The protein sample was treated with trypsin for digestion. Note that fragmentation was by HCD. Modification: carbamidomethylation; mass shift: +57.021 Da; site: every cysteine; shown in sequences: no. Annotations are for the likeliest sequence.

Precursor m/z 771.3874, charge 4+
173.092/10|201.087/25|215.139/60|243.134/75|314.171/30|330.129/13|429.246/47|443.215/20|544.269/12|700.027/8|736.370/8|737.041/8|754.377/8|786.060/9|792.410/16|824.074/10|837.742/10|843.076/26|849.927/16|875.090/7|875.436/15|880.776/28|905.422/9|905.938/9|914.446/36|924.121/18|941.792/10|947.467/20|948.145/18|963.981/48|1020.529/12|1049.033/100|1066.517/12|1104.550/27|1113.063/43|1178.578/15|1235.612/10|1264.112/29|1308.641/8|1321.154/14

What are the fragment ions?
1066.517: y_8
1308.641: y_10 +NK
792.410: y_12++ +FK
849.927: y_13++ +D
914.446: y_14++ +E
963.981: y_15++ +V
1020.529: y_16++ +L
1049.033: y_17++ +G
1113.063: y_18++ +Q
1178.578: y_19++ +M
786.060: y_19+++
1235.612: y_20++ +N
824.074: y_20+++
1264.112: y_21++ +G
843.076: y_21+++
880.776: y_22+++ +L
947.467: y_24+++ +AE
243.134: b_2 +LE
314.171: b_3 +A
443.215: b_4 +E
905.938: y_14-NH3++
1104.550: y_18-NH3++
215.139: a_2
173.092: internal-EA-CO
201.087: internal-EA
330.129: internal-EAE

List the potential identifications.
LEAELGNMQGLVEDFKNKYEDEINKR, 99%

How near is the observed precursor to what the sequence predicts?
The theoretical value, m/z 771.3842, yields a relative error of +4.1 ppm.